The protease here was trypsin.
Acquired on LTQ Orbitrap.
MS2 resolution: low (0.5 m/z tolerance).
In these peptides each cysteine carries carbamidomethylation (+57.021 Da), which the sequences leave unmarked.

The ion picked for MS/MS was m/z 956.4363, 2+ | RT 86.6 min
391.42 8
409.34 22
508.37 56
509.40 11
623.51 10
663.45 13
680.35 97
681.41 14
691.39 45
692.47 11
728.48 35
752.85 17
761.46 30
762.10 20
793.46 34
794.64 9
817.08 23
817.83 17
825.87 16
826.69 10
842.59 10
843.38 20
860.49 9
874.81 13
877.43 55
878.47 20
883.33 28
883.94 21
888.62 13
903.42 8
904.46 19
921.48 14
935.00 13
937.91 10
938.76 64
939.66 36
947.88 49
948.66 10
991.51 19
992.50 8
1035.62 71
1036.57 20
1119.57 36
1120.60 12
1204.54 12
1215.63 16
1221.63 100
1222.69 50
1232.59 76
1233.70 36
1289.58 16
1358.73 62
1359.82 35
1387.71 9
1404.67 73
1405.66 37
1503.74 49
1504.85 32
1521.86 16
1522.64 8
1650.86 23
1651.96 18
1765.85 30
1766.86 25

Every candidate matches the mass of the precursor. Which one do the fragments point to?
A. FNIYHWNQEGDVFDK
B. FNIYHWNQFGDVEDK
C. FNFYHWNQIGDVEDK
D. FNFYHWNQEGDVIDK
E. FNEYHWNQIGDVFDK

It is E, FNEYHWNQIGDVFDK.

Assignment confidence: very high
Assignments: 409.34 (y3), 508.37 (y4), 623.51 (y5), 680.35 (y6), 793.46 (y7), 921.48 (y8), 1035.62 (y9), 1221.63 (y10), 1358.73 (y11), 1521.86 (y12), 761.46 (y12 2+), 1650.86 (y13), 691.39 (b5), 877.43 (b6), 991.51 (b7), 1119.57 (b8), 1232.59 (b9), 1289.58 (b10), 1404.67 (b11), 1503.74 (b12), 1765.85 (b14), 904.46 (y8-NH3), 860.49 (b6-NH3), 1215.63 (b9-NH3), 1387.71 (b11-NH3), 663.45 (a5 or y6-NH3), 817.08 (y13-H2O 2+ or b13-H2O 2+), 825.87 (y13 2+ or b13 2+), 1204.54 (y10-NH3 or a9), 947.88 (prec-H2O 2+), 509.40 (y4 iso1), 681.41 (y6 iso1), 692.47 (b5 iso1), 794.64 (y7 iso1), 878.47 (b6 iso1), 992.50 (b7 iso1), 1036.57 (y9 iso1), 1120.60 (b8 iso1), 1222.69 (y10 iso1), 1233.70 (b9 iso1), 1359.82 (y11 iso1), 1405.66 (b11 iso1), 1504.85 (b12 iso1), 1651.96 (y13 iso1), 1766.86 (b14 iso1)